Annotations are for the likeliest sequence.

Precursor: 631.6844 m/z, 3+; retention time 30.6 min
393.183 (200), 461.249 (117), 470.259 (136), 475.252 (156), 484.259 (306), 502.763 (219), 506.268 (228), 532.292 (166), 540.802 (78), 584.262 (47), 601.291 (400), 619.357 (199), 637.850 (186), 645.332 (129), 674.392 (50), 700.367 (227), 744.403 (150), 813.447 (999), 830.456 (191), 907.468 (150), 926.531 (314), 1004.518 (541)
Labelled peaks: 393.183 [b3], 475.252 [b8-H2O++], 484.259 [b8++], 506.268 [b4], 532.292 [y9++], 540.802 [b9++], 584.262 [y5-NH3], 601.291 [y5], 619.357 [b5], 637.850 [y11++], 700.367 [y6], 813.447 [y7], 830.456 [b7], 926.531 [y8]
Match: [+27.9949]-QHVIIPNHILVPEAER 85%; else something unlisted 15%
Modified residues: formylation on the N-terminus
Molecular formula: C85H137N25O24
Theoretical neutral mass: 1892.0268 Da
Matched intensity: 71%
Backbone bonds with an ion: 8 of 15
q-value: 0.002
Order not shown by the fragments: Q1-V3, P6-N7, P12-R16

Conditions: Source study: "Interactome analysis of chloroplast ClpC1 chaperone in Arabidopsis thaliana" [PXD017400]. The specimen is from Arabidopsis thaliana. Experimental condition: material: rosette leaf, StrepTactin affinity eluate. Proteins were subjected to digestion with trypsin. The experiment used Q Exactive as its mass spectrometer.